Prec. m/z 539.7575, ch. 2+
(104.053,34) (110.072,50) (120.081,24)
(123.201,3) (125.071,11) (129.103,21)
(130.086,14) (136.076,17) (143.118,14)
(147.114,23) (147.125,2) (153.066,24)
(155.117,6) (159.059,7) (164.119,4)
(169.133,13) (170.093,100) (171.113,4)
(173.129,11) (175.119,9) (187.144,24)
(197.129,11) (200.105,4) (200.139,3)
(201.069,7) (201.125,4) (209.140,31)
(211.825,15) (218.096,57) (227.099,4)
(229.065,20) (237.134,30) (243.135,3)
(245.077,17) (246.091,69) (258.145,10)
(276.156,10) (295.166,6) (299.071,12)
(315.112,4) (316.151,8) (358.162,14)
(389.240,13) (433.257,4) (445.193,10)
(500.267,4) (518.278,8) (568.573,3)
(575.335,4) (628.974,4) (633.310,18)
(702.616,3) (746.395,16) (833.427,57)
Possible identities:
1) NMSIDELEK, near certain
Elemental formula: C44H75N11O18S; Bonds covered: 7 of 8; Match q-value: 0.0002; From protein: 1-deoxy-D-xylulose-5-phosphate synthase (dxs, P54523); Taxon: Bacillus subtilis; Measured neutral mass: 1077.500 Da
Fragment annotation:
| m/z | ion |
|---|---|
| 104.053 | imm(M) |
| 129.103 | y1-18 |
| 130.086 | y1-17 |
| 147.114 | y1 |
| 218.096 | a2 |
| 229.065 | b2-17 |
| 246.091 | b2 |
| 258.145 | y2-18 |
| 276.156 | y2 |
| 315.112 | b3-18 |
| 316.151 | internal SID |
| 358.162 | internal IDE |
| 389.240 | y3 |
| 445.193 | internal SIDE |
| 518.278 | y4 |
| 633.310 | y5 |
| 746.395 | y6 |
| 833.427 | y7 |

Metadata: organism=Bacillus subtilis subsp. subtilis str. 168. Recorded for this sample: strain: 168. The digesting enzyme was trypsin. Instrument: Q Exactive.